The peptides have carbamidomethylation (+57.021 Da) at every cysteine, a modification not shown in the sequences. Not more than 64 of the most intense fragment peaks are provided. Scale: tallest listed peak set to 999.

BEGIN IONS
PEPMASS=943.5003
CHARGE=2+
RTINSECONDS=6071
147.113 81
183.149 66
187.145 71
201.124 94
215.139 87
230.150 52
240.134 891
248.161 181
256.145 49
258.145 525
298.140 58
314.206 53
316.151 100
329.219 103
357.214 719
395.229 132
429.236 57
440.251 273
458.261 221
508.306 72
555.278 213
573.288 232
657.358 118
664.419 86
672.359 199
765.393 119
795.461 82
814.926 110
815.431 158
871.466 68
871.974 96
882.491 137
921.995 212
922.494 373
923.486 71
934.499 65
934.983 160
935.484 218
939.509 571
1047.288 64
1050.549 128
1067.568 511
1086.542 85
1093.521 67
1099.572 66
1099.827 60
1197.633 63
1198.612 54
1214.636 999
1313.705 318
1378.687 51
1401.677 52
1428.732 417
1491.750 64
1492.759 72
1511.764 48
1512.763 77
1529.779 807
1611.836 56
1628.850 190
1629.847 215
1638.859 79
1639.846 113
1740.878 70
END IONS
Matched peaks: y1 147.113; internal-VT 201.124; a2 230.150; b2-H2O 240.134; y2 248.161; b2 258.145; internal-VTD-H2O 298.140; internal-IVT 314.206; internal-VTD 316.151; a3 329.219; b3 357.214; y3 395.229; internal-IVTD 429.236; b4-H2O 440.251; b4 458.261; b5-H2O 555.278; b5 573.288; y11++ 657.358; y5 664.419; b6 672.359; y13++ 765.393; y6 795.461; y14++ 814.926; y14++ isotope 815.431; y15++ 871.466; y15++ isotope 871.974; y7 882.491; precursor-H2O++ 934.499; precursor-NH3++ 934.983; precursor-NH3++ isotope 935.484; y8 939.509; y9-NH3 1050.549; y9 1067.568; y10 1214.636; y11 1313.705; b12 1378.687; y12 1428.732; y13-H2O 1511.764; y13-NH3 1512.763; y13 1529.779; y14 1628.850; y14 isotope 1629.847
Sequence: (carb)-TIVTDVFQGSMRIFTK
Confidence: almost certain, 99%
Intensity explained: 83%; Protein: Ubiquitin carboxyl-terminal hydrolase 39 (USP39, Q53GS9); Protein positions: 343-358; Neutral mass: 1884.986 Da; Residues the ladder does not order: none

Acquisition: Source species: Homo sapiens. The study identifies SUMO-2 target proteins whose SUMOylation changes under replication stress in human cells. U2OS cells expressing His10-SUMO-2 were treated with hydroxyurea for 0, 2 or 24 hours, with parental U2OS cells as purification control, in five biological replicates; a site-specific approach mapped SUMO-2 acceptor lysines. Experimental condition: strain: U2OS; treatment: hydroxyurea; time: 24 h; extract: His10-SUMO-2 conjugate purification (denaturing). Digestion of the proteins employed trypsin. Fragmentation technique: HCD.